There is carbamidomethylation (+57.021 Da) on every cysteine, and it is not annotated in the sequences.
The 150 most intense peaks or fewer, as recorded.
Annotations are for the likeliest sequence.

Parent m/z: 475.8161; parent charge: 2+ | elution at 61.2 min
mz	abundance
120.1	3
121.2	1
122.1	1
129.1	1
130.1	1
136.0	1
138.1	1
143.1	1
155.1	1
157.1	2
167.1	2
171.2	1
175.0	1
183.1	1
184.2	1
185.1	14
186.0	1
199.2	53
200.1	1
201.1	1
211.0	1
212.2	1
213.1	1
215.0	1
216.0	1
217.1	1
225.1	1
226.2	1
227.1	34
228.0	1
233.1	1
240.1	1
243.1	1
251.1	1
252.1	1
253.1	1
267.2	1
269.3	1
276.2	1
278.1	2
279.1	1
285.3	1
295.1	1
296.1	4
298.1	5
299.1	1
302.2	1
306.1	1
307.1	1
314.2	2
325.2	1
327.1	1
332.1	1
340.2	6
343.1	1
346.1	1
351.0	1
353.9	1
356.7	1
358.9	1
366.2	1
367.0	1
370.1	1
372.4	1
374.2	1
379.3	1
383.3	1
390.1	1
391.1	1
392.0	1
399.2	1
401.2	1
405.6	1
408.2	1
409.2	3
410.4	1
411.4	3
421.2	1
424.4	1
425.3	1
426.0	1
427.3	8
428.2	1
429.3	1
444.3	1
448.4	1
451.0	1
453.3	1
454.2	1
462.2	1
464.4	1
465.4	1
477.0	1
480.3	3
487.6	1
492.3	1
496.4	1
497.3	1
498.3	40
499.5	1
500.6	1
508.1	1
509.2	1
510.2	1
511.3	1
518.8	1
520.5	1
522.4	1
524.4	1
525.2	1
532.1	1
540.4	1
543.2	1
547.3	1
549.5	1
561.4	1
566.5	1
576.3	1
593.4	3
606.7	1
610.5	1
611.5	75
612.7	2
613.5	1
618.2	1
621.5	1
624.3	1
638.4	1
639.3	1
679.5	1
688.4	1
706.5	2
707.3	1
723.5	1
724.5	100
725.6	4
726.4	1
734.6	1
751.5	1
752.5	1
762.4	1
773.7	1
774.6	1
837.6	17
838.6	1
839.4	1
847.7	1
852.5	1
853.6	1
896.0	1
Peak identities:
ion	m/z
y1 +R(+10)	185.1
y2 +E	314.2
y3 +L	427.3
y4 +A	498.3
y5 +L	611.5
y6 +I	724.5
y7 +L	837.6
b2 +LL	227.1
b3 +I	340.2
y1-H2O	167.1
y2-H2O	296.1
y3-H2O	409.2
y4-H2O	480.3
y5-H2O	593.4
y6-H2O	706.5
a2	199.2
y3-H2O isotope	410.4
y3 isotope	428.2
y4 isotope	499.5
y5 isotope	612.7
y6-H2O isotope	707.3
y6 isotope	725.6
y7 isotope	838.6
Suggested sequence: LLILALER(+10), probability 0.99
Mods: a heavy SILAC label on R8 | Chemical formula: C38[13C]6H81N7[15N]4O11 | Precursor error: -2.4 ppm | Cleavages seen: 7 of 7 | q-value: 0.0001 | Source protein: Pre-mRNA-processing-splicing factor 8 (PRPF8, Q6P2Q9) | Organism: Homo sapiens | Precursor neutral mass: 949.618 Da | Stretches of unproven order: none

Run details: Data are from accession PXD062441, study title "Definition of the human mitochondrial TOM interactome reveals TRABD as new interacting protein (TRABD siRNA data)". Source species: Homo sapiens. Recorded for this sample: strain: HEK293 Flp-In T-REx; material: whole cell lysate; medium: SILAC DMEM high glucose with 10% dialyzed FBS; time: 72 h after siRNA transfection; silac mix: TRABD siRNA versus non-targeting siRNA. Enzyme used for proteolysis: trypsin. The spectra come from Orbitrap Ascend, and fragmentation was by HCD. Low-resolution MS/MS; allow 0.5 m/z on fragment masses.